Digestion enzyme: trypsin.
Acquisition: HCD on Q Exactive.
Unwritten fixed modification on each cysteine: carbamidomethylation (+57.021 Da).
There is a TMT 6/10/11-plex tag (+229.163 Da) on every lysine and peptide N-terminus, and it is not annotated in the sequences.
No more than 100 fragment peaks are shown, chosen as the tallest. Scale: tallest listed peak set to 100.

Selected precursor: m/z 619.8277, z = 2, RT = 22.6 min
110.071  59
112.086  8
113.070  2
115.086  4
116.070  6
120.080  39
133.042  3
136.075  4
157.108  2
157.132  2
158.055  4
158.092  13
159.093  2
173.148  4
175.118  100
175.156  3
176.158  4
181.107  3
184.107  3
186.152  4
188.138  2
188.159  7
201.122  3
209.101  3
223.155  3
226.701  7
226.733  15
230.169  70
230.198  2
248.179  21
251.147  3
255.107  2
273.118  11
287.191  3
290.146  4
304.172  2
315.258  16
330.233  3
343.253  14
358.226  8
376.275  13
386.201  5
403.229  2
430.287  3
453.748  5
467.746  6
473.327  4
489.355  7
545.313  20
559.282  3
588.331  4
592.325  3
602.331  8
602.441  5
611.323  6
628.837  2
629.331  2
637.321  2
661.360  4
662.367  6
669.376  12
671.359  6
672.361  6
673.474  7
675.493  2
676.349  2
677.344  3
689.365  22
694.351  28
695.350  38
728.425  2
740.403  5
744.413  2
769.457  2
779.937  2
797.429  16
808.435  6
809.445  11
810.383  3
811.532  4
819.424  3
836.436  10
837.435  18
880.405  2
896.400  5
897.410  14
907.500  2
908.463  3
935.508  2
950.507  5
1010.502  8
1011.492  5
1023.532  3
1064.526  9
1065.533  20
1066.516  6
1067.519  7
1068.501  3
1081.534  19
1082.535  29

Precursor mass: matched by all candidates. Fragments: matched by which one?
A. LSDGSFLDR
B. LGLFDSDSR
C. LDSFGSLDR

The answer is A, LSDGSFLDR. Number of matched b and y ions: 13 for A, 4 for B and 9 for C.

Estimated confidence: confident
Fragment ions: 112.086 [imm(R-NH3)], 120.080 [imm(F)], 157.108 [y1-H2O], 158.092 [y1-NH3], 159.093 [y1-NH3 13C], 175.118 [y1], 230.169 [intact tag], 273.118 [y2-NH3], 290.146 [y2], 315.258 [a1], 343.253 [b1], 386.201 [y3-NH3], 403.229 [y3], 430.287 [b2], 545.313 [b3], 602.331 [b4], 611.323 [precursor-NH3^2], 637.321 [y5], 671.359 [b5-H2O], 676.349 [y6-H2O], 689.365 [b5], 694.351 [y6], 808.435 [a6], 836.436 [b6], 896.400 [y8], 1064.526 [b8]